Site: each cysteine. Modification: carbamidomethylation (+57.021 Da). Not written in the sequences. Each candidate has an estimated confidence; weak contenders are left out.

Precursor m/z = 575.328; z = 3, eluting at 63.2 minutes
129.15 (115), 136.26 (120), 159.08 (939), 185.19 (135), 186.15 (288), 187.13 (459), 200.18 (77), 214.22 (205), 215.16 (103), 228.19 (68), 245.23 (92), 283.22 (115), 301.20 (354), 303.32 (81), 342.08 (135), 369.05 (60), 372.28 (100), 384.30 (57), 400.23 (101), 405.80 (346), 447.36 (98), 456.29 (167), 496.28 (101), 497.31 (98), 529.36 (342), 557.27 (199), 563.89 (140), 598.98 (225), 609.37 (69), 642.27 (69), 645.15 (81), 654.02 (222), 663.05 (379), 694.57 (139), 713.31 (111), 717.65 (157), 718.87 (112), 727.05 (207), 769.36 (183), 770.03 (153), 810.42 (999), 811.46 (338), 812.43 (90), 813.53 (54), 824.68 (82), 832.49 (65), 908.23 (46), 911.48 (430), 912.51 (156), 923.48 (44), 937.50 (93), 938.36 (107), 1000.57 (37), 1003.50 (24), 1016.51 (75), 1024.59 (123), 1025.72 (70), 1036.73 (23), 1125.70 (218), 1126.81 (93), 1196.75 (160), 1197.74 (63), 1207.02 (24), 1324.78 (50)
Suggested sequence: LTGAGQQGVTQVVLKGAP
Estimated confidence: 99%
Mods: none
Chemical formula: C75H130N22O24
Theoretical neutral mass: 1722.9628 Da
Cleavages seen: 6 of 17
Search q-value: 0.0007
Protein: Host cell factor 1 (hcfc1b, A0A8M9PQY4)
Residues: 798-815
Observed mass: 1722.962 Da
Cleavage: one end was not made by the enzyme
Identified fragments: 187.13 -> y2+, 372.28 -> y4+, 400.23 -> b5+, 598.98 -> y12++, 654.02 -> y13-H2O++, 663.05 -> y13++, 713.31 -> b8+, 727.05 -> y15++, 769.36 -> b16++, 1196.75 -> y12+, 1197.74 -> y12+ iso1, 1324.78 -> y13+

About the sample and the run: The sample was sourced from Danio rerio. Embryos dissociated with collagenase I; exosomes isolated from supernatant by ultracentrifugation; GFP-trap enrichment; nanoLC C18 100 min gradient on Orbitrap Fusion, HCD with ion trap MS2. Sample conditions: material: extracellular vesicles. The protease here was trypsin. The measurements used LTQ Orbitrap as the mass spectrometer and HCD for fragmentation. Expect fragment mass errors of up to 0.5 m/z.